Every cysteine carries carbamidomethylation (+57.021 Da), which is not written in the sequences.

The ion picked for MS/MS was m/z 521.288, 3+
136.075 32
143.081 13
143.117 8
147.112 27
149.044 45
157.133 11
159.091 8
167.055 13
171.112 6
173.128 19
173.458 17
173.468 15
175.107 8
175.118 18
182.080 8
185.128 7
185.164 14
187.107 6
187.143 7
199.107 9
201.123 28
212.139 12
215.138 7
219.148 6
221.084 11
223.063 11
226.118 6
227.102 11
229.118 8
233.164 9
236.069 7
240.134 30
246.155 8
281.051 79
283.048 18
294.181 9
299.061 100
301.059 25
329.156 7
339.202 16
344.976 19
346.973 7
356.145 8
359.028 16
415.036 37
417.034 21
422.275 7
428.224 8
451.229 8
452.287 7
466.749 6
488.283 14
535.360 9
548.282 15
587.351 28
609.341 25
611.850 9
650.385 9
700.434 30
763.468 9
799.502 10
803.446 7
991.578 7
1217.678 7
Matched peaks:
147.112  y1 +K
422.275  y3 +FK
535.360  y4 +I
650.385  y5 +D
763.468  y6 +I
991.578  y8 +EV
1217.678  y10 +PE
609.341  y10²⁺
143.081  b2 +AA
226.118  b3-H2O
Call: AATTPEEVIDIFKK
Confidence: fairly high
PTMs: none | Chemical formula: C71H116N16O23 | Calculated mass: 1560.8399 Da | Cleavages seen: 8 of 13 | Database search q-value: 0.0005

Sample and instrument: Proteolytic enzyme: trypsin. The instrument was Orbitrap Fusion, and the fragmentation method was HCD.